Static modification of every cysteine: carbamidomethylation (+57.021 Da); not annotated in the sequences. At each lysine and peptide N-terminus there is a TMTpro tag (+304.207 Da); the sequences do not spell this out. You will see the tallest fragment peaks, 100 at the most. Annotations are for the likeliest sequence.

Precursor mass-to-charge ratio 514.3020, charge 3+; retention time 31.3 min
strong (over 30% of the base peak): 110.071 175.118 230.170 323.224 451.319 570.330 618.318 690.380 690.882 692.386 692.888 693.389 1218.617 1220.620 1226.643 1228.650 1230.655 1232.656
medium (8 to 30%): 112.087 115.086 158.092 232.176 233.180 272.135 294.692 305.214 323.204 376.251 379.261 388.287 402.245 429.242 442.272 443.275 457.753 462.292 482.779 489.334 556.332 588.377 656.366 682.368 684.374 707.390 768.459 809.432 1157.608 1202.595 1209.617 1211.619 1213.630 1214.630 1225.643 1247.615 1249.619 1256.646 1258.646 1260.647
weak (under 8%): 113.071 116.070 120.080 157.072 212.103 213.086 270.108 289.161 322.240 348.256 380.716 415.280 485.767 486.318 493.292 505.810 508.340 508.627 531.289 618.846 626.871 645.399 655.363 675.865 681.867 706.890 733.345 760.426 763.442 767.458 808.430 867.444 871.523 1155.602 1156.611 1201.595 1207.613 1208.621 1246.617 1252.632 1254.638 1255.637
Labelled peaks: {"175.118": "y(1)", "289.161": "y(2)", "402.245": "y(3)", "531.289": "y(4)", "618.318": "y(5)", "733.345": "y(6)", "376.251": "b(1)", "462.292": "b(3)(2+)", "505.810": "b(4)(2+)", "570.330": "b(5)(2+)", "626.871": "b(6)(2+)", "158.092": "y(1)-NH3", "272.135": "y(2)-NH3", "348.256": "a(1)", "508.627": "prec-NH3(3+)", "112.087": "imm(R-NH3)", "305.214": "cleaved tag"}
Best match: AKDSEINR (confidence 0.99)
Modified residues: only the fixed ones; Chemical formula: C53[13C]14H115N15[15N]4O21; Calculated monoisotopic mass: 1539.8866 Da; Cleavages seen: 7 of 7; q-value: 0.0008; Measured neutral mass: 1539.884 Da; Residues the ladder does not order: none

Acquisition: This sample is of Homo sapiens origin. Peptides were produced with trypsin as the protease. Mass spectrometer Orbitrap Exploris 480, fragmentation HCD.